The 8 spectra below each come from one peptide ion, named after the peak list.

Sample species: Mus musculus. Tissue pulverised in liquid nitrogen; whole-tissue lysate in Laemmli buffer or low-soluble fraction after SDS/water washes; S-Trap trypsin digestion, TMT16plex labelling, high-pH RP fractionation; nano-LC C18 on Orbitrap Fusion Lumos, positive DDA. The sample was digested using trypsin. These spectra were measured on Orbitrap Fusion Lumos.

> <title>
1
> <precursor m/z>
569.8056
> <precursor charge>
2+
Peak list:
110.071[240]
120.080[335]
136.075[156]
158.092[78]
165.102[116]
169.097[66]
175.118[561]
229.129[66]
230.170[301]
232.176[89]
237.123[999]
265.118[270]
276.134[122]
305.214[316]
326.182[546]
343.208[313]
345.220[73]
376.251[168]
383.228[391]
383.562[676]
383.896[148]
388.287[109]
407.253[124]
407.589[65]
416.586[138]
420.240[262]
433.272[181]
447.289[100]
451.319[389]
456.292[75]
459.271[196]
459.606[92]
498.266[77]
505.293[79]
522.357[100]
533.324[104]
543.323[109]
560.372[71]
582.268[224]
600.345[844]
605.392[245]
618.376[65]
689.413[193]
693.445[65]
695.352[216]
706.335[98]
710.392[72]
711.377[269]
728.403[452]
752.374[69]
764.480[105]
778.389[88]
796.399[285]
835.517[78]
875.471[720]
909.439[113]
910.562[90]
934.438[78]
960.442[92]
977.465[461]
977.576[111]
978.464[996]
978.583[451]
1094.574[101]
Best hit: [+304.2071]-QC[+45.9877]LTPAR
Assignment confidence: fairly confident, 90%
Peak identities: 175.118 -> y1+, 326.182 -> y3-NH3+, 305.214 -> intact tag, 343.208 -> y3+, 796.399 -> b4+, 582.268 -> b2+, 695.352 -> b3+, 433.272 -> b1+, 706.335 -> y6+, 778.389 -> b4-H2O+, 158.092 -> y1-NH3+, 229.129 -> y2-NH3+

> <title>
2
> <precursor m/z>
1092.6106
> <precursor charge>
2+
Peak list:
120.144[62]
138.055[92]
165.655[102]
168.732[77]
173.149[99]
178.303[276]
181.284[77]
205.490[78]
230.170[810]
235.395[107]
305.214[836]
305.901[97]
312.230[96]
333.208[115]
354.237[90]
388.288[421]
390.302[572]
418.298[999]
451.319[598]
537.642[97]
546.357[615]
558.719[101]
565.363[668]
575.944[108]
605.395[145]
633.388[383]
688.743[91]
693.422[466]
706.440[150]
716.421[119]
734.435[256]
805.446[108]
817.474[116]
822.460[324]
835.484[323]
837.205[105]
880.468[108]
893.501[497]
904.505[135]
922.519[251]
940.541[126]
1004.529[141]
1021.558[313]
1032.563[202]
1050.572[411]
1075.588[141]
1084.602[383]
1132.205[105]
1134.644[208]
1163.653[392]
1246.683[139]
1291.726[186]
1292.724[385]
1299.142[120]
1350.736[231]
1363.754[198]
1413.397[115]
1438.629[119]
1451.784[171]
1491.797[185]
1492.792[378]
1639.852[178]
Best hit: (+304.21)-LQSTTSQLQAEQNK(+304.21)
Assignment confidence: confident, 99%
Peak identities: 418.298 -> b1+, 305.214 -> intact tag, 565.363 -> y2+, 546.357 -> b2+, 451.319 -> y1+, 390.302 -> a1+, 893.501 -> y5+, 693.422 -> y3+, 1050.572 -> b7+, 1163.653 -> b8+, 633.388 -> b3+, 822.460 -> y4+, 835.484 -> b5+, 1021.558 -> y6+, 734.435 -> b4+, 922.519 -> b6+, 1134.644 -> y7+, 1032.563 -> b7-H2O+, 1291.726 -> b9+, 1491.797 -> b11+, 706.440 -> a4+, 605.395 -> a3+, 1004.529 -> y6-NH3+, 904.505 -> b6-H2O+, 716.421 -> b4-H2O+, 817.474 -> b5-H2O+

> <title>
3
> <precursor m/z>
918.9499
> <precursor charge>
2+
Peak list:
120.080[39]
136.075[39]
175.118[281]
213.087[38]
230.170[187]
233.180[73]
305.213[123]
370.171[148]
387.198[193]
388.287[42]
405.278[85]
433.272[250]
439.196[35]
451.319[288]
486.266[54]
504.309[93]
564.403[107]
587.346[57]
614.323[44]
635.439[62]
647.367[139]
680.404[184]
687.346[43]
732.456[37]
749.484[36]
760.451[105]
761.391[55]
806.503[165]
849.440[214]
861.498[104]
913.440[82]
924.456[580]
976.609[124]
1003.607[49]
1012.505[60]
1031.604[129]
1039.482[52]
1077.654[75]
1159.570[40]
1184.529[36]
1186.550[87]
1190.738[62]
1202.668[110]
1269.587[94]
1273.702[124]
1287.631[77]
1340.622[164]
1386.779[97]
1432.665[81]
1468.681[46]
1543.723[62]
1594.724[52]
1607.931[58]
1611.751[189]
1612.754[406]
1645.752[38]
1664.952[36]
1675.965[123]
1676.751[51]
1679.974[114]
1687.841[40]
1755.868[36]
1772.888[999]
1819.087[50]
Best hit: (+304.21)-QAM(+15.99)FDYFQVPDR
Assignment confidence: confident, 99%
Peak identities: 924.456 -> y7+, 175.118 -> y1+, 433.272 -> b1+, 849.440 -> b5-CH4SO+, 387.198 -> y3+, 1340.622 -> y11-CH4SO+, 370.171 -> y3-NH3+, 305.213 -> intact tag, 1269.587 -> y10-CH4SO+, 504.309 -> b2+, 1186.550 -> y9+, 405.278 -> a1+, 913.440 -> b5+, 1287.631 -> b8-CH4SO+, 1012.505 -> b6-CH4SO+, 587.346 -> b3-CH4SO+, 761.391 -> y6+, 486.266 -> y4+, 1039.482 -> y8+, 614.323 -> y5+, 1159.570 -> b7-CH4SO+, 120.080 -> imm(F), 136.075 -> imm(Y), 1645.752 -> b11-NH3+, 439.196 -> internal-YFQ

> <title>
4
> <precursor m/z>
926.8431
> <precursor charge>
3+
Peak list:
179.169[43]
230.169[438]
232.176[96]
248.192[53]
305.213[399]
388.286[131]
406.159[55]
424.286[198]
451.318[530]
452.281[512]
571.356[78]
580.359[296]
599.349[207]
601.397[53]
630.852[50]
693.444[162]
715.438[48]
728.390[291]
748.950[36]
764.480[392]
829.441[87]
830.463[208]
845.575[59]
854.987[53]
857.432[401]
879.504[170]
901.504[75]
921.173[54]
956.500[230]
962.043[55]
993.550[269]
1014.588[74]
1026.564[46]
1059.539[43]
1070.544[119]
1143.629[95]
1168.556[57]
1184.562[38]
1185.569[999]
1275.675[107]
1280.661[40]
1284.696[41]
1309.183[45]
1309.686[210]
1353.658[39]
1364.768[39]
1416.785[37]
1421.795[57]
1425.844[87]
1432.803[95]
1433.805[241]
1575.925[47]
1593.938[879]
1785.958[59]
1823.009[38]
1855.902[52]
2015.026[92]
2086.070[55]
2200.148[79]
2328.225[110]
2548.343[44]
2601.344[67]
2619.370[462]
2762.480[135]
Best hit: (+304.21)-FFEEVNDPAK(+304.21)NDALEK(+304.21)
Assignment confidence: confident, 99%
Peak identities: 1185.569 -> b7+, 1593.938 -> y9+, 451.318 -> y1+, 452.281 -> b1+, 857.432 -> b4+, 305.213 -> intact tag, 764.480 -> y4+, 580.359 -> y2+, 728.390 -> b3+, 993.550 -> y6+, 956.500 -> b5+, 830.463 -> internal-PAK(+304.21)ND, 599.349 -> b2+, 424.286 -> a1+, 879.504 -> y5+, 693.444 -> y3+, 1070.544 -> b6+, 2015.026 -> b12+, 1425.844 -> y7+, 829.441 -> a4+, 571.356 -> a2+, 901.504 -> internal-PAK(+304.21)NDA, 1785.958 -> b10+, 2086.070 -> b13+, 406.159 -> internal-FEE, 854.987 -> y10++, 601.397 -> internal-PAK(+304.21), 715.438 -> internal-PAK(+304.21)N, 1575.925 -> y9-H2O+, 1353.658 -> b9+, 1823.009 -> y11+, 748.950 -> y8++

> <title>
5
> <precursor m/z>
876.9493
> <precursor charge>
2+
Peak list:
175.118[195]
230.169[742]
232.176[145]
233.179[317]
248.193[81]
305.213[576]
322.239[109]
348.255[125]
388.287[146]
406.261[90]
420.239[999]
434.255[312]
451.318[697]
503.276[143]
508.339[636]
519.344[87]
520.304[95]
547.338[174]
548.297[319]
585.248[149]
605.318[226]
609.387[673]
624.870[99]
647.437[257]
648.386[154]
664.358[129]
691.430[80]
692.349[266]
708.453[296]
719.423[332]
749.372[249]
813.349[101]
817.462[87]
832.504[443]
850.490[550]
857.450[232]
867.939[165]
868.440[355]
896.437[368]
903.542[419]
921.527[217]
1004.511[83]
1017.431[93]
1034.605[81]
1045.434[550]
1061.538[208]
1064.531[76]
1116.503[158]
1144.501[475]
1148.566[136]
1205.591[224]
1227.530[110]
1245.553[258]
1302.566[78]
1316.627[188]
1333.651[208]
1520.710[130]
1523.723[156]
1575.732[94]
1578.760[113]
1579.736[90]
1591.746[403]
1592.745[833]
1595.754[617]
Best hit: [+304.2071]-DQGSGFC[+45.9877]VTGK[+304.2071]
Assignment confidence: fairly confident, 90%
Peak identities: 420.239 -> b1+, 451.318 -> y1+, 609.387 -> y3+, 508.339 -> y2+, 305.213 -> intact tag, 1045.434 -> b7+, 1144.501 -> b8+, 896.437 -> b6+, 868.440 -> a6+, 548.297 -> b2+, 708.453 -> y4+, 692.349 -> b4+, 1245.553 -> b9+, 749.372 -> b5+, 857.450 -> y5+, 605.318 -> b3+, 1205.591 -> y9+, 1333.651 -> y10+, 1061.538 -> y7+, 1316.627 -> y10-NH3+, 867.939 -> p-H2O++, 1116.503 -> a8+, 1148.566 -> y8+, 664.358 -> a4+, 1227.530 -> b9-H2O+, 520.304 -> a2+, 1004.511 -> y6+, 691.430 -> y4-NH3+, 1302.566 -> b10+

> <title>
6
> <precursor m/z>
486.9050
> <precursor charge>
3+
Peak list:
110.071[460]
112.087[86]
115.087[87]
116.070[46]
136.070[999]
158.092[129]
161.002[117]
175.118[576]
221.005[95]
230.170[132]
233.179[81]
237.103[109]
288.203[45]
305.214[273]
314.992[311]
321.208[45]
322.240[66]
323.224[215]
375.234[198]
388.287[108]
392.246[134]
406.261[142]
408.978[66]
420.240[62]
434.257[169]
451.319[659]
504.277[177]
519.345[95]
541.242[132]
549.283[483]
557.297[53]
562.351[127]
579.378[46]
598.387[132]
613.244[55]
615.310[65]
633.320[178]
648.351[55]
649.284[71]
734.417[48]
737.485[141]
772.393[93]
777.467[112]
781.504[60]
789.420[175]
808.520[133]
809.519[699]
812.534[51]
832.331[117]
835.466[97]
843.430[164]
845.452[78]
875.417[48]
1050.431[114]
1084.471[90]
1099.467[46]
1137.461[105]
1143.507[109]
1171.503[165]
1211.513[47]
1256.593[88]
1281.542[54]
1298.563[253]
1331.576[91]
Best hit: [+304.2071]-SC[+45.9877]EREESLR
Assignment confidence: fairly confident, 90%
Peak identities: 175.118 -> y1+, 305.214 -> intact tag, 375.234 -> y3+, 633.320 -> y5+, 504.277 -> y4+, 789.420 -> y6+, 1171.503 -> b7+, 392.246 -> b1+, 541.242 -> b2+, 158.092 -> y1-NH3+, 1050.431 -> y8-NH3+, 1143.507 -> a7+, 772.393 -> y6-NH3+, 1084.471 -> b6+, 112.087 -> imm(R-NH3), 615.310 -> y5-H2O+, 288.203 -> y2+

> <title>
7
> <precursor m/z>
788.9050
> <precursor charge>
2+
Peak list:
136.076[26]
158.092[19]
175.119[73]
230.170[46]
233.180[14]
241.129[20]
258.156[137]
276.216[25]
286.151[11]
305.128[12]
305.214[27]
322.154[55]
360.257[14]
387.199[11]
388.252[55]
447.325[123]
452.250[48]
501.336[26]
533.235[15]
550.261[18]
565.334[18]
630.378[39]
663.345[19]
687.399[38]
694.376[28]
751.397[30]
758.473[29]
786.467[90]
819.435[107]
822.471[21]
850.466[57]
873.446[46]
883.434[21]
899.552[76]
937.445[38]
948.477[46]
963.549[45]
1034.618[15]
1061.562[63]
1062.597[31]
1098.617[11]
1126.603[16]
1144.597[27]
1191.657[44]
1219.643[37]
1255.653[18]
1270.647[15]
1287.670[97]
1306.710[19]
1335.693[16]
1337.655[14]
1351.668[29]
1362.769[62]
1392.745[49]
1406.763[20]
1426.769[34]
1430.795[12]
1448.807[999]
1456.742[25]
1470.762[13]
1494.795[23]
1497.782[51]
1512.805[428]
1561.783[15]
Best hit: (+304.21)-M(+15.99)IEGVLYEM(+15.99)R
Assignment confidence: fairly confident, 90%
Peak identities: 258.156 -> y2-CH4SO+, 819.435 -> y7-CH4SO+, 786.467 -> b5-CH4SO+, 899.552 -> b6-CH4SO+, 175.119 -> y1+, 1061.562 -> y9-CH4SO+, 850.466 -> b5+, 322.154 -> y2+, 452.250 -> b1+, 948.477 -> y8-CH4SO+, 963.549 -> b6+, 1191.657 -> b8-CH4SO+, 630.378 -> b3-CH4SO+, 687.399 -> b4-CH4SO+, 751.397 -> b4+, 694.376 -> b3+, 305.214 -> intact tag, 501.336 -> b2-CH4SO+, 136.076 -> imm(Y), 822.471 -> a5+, 883.434 -> y7+, 158.092 -> y1-NH3+, 663.345 -> y5-CH4SO+, 550.261 -> y4-CH4SO+, 565.334 -> b2+, 1255.653 -> b8+, 1126.603 -> b7+, 305.128 -> y2-NH3+, 387.199 -> y3-CH4SO+, 1098.617 -> a7+

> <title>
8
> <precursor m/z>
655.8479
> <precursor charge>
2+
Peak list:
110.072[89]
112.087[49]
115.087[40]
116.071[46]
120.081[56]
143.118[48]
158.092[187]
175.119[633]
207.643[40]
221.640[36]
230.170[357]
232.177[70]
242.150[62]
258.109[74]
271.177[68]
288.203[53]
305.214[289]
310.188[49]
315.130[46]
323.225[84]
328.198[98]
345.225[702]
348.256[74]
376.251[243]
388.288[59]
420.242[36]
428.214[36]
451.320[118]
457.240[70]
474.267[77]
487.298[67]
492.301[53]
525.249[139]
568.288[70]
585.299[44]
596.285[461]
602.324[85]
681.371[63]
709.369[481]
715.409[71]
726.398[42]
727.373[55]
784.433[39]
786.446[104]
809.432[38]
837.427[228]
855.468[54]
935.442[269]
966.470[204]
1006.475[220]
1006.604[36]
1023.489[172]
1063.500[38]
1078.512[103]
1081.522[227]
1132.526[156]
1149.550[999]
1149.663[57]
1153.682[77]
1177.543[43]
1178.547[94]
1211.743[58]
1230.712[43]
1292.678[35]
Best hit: [+304.2071]-AC[+45.9877]ALQEGLR
Assignment confidence: fairly confident, 90%
Peak identities: 345.225 -> y3+, 175.119 -> y1+, 709.369 -> b4+, 596.285 -> b3+, 305.214 -> intact tag, 935.442 -> y8+, 376.251 -> b1+, 837.427 -> b5+, 966.470 -> b6+, 158.092 -> y1-NH3+, 1023.489 -> b7+, 525.249 -> b2+, 786.446 -> y7+, 328.198 -> y3-NH3+, 602.324 -> y5+, 474.267 -> y4+, 258.109 -> internal-QE, 348.256 -> a1+, 715.409 -> y6+, 457.240 -> y4-NH3+, 568.288 -> a3+, 271.177 -> y2-NH3+, 681.371 -> a4+, 242.150 -> internal-LQ, 288.203 -> y2+, 112.087 -> imm(R-NH3), 315.130 -> internal-QEG, 585.299 -> y5-NH3+, 809.432 -> a5+, 428.214 -> internal-LQEG